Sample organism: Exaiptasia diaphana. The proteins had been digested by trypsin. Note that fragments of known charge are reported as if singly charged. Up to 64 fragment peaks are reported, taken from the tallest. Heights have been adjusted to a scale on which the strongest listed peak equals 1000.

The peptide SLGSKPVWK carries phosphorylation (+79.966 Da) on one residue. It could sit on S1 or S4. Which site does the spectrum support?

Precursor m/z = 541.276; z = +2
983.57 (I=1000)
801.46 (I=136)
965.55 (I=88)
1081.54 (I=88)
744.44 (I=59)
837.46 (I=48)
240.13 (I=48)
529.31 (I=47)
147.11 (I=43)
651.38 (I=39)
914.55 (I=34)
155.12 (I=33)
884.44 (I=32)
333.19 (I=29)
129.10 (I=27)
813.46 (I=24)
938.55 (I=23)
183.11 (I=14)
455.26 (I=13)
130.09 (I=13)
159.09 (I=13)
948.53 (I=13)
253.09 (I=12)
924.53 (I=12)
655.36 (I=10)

Fits S1, not S4: y6 at 744.44, y7 at 801.46 and y8 at 914.55. The site is S1: S[+79.9663]LGSKPVWK.

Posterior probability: 99%
Peaks accounted for:
| m/z | ion |
|---|---|
| 129.10 | y1-H2O |
| 130.09 | y1-NH3 |
| 147.11 | y1 |
| 159.09 | imm(W) |
| 183.11 | b2-H3PO4 |
| 240.13 | b3-H3PO4 |
| 253.09 | a2 |
| 333.19 | y2 |
| 455.26 | b5-H3PO4 |
| 529.31 | y4 |
| 651.38 | b7-H3PO4 |
| 744.44 | y6 |
| 801.46 | y7 |
| 837.46 | b8-H3PO4 |
| 914.55 | y8 |
| 1081.54 | p |